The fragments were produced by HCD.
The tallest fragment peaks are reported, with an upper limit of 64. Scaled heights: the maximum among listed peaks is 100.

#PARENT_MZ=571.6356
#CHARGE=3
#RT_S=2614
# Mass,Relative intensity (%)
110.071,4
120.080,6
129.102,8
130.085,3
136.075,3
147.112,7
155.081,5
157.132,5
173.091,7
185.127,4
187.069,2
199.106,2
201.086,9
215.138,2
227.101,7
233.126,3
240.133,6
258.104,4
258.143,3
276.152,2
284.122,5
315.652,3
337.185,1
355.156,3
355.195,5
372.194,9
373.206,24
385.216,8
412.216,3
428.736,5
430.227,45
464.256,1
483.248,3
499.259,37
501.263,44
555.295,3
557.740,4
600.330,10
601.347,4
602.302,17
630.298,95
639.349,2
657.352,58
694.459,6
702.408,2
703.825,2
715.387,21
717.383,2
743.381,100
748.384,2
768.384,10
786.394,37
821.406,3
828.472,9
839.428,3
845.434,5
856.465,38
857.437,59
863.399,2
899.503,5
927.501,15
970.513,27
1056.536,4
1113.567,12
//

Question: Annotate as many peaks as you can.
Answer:
mz,ion
147.112,y_1
276.152,y_2
373.206,y_3
430.227,y_4
501.263,y_5
600.330,y_6
657.352,y_7
786.394,y_8
857.437,y_9
970.513,y_10
385.216,b_3
499.259,b_4
630.298,b_5
315.652,b_5²⁺
743.381,b_6
372.194,b_6²⁺
856.465,b_7
428.736,b_7²⁺
927.501,b_8
464.256,b_8²⁺
1056.536,b_9
1113.567,b_10
129.102,y_1-H2O
130.085,y_1-NH3
258.143,y_2-H2O
355.195,y_3-H2O
412.216,y_4-H2O
483.248,y_5-H2O
768.384,y_8-H2O
602.302,a_5
715.387,a_6
828.472,a_7
899.503,a_8
155.081,internal GP
157.132,internal LA-CO
173.091,internal AE-CO
185.127,internal LA
187.069,internal EG
199.106,internal PE-CO
201.086,internal AE
227.101,internal PE
258.104,internal AEG
284.122,internal GPE
355.156,internal AGPE

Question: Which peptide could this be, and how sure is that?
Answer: RLDNMLLAEGVAGPEK
Certainty: almost certain, 99%

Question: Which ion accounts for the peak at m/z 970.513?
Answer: The annotation at m/z 970.513 is y_10, which stands for the last 10 residues (LAEGVAGPEK), charge 1+.